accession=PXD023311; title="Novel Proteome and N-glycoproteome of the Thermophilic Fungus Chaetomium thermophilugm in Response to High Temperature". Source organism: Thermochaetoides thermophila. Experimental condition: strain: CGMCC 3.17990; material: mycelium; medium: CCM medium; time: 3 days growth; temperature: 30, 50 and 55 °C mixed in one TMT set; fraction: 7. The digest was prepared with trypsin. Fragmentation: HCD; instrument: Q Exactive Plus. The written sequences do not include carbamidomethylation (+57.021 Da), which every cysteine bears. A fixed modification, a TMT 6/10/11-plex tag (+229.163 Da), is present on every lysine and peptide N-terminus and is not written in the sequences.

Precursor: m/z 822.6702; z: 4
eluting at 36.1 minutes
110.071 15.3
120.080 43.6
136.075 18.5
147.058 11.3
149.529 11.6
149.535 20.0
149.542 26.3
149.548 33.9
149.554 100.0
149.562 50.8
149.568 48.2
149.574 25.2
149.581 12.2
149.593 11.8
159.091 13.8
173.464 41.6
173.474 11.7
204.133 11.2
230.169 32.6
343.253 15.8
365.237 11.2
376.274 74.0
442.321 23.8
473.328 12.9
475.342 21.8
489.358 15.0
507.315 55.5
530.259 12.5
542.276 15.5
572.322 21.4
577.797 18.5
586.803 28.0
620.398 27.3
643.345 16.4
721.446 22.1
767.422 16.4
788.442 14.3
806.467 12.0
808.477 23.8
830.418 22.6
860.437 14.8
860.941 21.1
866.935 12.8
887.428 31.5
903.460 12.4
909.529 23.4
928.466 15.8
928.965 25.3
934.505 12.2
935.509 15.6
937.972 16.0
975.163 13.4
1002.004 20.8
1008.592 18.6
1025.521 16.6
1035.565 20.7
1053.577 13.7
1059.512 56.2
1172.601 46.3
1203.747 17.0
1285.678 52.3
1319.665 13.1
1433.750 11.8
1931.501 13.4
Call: no reliable match
Precursor neutral mass: 3286.652 Da